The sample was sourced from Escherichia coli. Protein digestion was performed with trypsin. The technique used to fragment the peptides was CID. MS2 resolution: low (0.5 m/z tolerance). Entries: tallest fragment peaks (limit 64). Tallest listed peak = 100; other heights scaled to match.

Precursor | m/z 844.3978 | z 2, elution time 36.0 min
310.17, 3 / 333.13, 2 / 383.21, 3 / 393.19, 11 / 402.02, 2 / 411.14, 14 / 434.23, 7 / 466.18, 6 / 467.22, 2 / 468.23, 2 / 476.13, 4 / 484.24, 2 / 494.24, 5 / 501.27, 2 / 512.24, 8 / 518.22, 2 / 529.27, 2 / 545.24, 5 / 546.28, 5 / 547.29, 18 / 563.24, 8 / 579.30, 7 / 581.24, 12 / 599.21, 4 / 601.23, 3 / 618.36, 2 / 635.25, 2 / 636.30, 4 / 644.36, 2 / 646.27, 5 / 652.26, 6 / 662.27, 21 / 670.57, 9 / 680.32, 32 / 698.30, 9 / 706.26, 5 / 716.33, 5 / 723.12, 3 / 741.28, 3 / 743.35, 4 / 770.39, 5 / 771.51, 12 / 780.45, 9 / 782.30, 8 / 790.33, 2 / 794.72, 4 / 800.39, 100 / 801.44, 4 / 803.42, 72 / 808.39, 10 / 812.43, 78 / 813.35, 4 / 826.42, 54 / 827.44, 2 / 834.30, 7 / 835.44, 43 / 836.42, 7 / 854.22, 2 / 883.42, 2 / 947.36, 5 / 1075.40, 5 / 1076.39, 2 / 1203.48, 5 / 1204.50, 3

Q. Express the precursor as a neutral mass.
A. The neutral mass is 1686.781 Da, from (m/z − 1.00728) × 2.

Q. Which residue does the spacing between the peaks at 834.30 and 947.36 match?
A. Taking the difference yields 113.06, in agreement with leucine or isoleucine (L/I), residue mass 113.08.

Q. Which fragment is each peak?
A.
y4-NH3 484.24
y4 501.27
b6 741.28
y7 834.30
precursor-H2O++ 835.44
a8 883.42
y8 947.36
y10 1203.48
y10 13C 1204.50

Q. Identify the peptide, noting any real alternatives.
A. EM(ox)AHQQIGM(ox)EVLNR, 99%

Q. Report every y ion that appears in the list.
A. y4, y7, y8 and y10.

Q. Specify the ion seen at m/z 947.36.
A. mz=947.36; ion=y8; description=the last 8 residues (IGMEVLNR), charge 1+